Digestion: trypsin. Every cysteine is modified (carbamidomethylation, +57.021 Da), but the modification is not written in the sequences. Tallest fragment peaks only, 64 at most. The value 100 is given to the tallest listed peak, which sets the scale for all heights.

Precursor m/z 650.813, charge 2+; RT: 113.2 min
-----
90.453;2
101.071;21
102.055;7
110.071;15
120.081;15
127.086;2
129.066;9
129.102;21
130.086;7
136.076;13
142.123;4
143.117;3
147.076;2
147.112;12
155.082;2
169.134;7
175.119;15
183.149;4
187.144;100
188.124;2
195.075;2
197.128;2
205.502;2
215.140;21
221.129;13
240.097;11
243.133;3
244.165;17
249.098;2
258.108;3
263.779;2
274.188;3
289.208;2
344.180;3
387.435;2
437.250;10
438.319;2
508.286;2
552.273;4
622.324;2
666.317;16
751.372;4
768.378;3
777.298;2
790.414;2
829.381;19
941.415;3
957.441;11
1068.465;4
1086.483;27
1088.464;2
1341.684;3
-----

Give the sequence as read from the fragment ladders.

The precursor at m/z 650.813 with charge 2+ has a neutral mass of 1299.611 Da.

Stepping through the y ions from the C-terminus, beginning from water plus a proton (19.018):
y1 175.119: +156.101 = R
y2 274.188: +99.069 = V
y3 437.250: +163.062 = Y
y4 552.273: +115.023 = D
y5 666.317: +114.044 = N
y6 829.381: +163.064 = Y
y7 957.441: +128.060 = Q
y8 1086.483: +129.042 = E
From the last y ion to the whole peptide (MH+): 214.14 = a gap consistent with L/I + T

b ladder, starting at 1.007 for a proton, read from the N-terminus:
b2 215.140: +214.133 = a gap consistent with L/I + T
b3 344.180: +129.040 = E

These steps get as far as [gap 214.133]EQYNDYVR, leaving the gaps open.

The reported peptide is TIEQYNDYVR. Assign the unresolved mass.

TI accounts for the 214.133 gap (calc. 214.132).
Whole peptide: calculated 1299.610 Da, measured 1299.611.

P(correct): 0.99
Fragment assignments:
* 101.071 = immonium Q
* 102.055 = immonium E
* 136.076 = immonium Y
* 175.119 = y1
* 187.144 = a2
* 197.128 = b2-18
* 215.140 = b2
* 240.097 = internal EQ-18
* 243.133 = internal IE
* 258.108 = internal EQ
* 274.188 = y2
* 344.180 = b3
* 437.250 = y3
* 552.273 = y4
* 666.317 = y5
* 829.381 = y6
* 957.441 = y7
* 1068.465 = y8-18
* 1086.483 = y8